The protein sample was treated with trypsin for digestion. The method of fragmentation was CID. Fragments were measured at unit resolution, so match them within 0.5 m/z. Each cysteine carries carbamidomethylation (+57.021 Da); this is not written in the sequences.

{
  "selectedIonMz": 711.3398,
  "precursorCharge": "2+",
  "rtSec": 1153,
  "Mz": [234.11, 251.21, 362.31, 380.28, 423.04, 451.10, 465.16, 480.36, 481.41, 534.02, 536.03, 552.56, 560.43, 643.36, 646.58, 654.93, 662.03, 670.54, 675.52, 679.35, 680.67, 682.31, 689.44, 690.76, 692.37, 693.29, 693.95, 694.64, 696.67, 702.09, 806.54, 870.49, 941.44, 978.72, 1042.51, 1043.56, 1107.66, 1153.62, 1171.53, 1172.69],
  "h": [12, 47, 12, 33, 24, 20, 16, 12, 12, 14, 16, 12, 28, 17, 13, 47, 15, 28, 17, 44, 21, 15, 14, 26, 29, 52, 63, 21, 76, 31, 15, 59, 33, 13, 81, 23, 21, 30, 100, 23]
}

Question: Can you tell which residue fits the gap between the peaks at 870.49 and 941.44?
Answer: Gap: 70.95 | Match: alanine (A) | Residue mass: 71.04

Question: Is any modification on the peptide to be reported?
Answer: Yes, the peptide bears oxidation on M7.

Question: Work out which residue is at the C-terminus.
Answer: Arginine, i.e. R.

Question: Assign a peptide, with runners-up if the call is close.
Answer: LHETAYM[Oxidation]GTGLGR
Certainty: 90%
Other contenders: nothing close

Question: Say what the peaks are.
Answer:
mz,ion
560.43,y6
870.49,y8 +YM[Oxidation]
941.44,y9 +A
1042.51,y10 +T
1171.53,y11 +E
654.93,y12++ +H
251.21,b2 +LH
380.28,b3 +E
689.44,y7-H2O
362.31,b3-H2O
702.09,p-H2O++
1043.56,y10 13C
1172.69,y11 13C

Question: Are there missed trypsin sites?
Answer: Missed sites: 0.

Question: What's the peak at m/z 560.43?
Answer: That's y6 at m/z 560.43, in other words the last 6 residues (GTGLGR), charge 1+.

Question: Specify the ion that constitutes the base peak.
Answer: m/z 1171.53: y11, the last 11 residues (ETAYMGTGLGR), charge 1+.

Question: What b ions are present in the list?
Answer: b2 and b3.